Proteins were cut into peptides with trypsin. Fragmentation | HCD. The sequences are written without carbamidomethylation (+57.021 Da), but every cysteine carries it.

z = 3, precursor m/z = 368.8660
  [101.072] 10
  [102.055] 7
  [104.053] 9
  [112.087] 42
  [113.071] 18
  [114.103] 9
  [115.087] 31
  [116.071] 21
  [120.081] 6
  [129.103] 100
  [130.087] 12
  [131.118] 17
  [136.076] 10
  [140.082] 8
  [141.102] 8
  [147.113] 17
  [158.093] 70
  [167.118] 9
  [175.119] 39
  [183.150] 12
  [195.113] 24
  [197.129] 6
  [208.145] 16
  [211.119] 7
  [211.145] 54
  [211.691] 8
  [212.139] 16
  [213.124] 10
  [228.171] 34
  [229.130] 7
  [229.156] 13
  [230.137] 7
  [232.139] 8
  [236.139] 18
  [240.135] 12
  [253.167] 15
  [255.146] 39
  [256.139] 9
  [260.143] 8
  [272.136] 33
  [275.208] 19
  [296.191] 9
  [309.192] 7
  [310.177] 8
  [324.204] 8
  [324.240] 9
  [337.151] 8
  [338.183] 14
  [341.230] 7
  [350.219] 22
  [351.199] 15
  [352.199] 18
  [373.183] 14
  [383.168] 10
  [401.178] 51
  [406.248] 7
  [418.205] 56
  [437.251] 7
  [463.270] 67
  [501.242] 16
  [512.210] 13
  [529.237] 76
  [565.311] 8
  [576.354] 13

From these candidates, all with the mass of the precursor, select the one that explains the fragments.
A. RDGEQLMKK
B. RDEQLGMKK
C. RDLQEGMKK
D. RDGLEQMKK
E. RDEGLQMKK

Answer: B
In terms of matched b and y ions, the counts are 5 for A, 9 for B, 6 for C, 4 for D and 6 for E.

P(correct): 99%
Labelled peaks:
- 101.072: Q immonium
- 102.055: E immonium
- 104.053: M immonium
- 112.087: R-NH3 immonium
- 129.103: y1-H2O
- 130.087: y1-NH3
- 147.113: y1
- 195.113: y3-NH3++
- 232.139: y4++
- 272.136: b2
- 275.208: y2
- 373.183: a3
- 383.168: b3-H2O
- 401.178: b3
- 406.248: y3
- 463.270: y4
- 501.242: a4
- 512.210: b4-NH3
- 529.237: b4
- 576.354: y5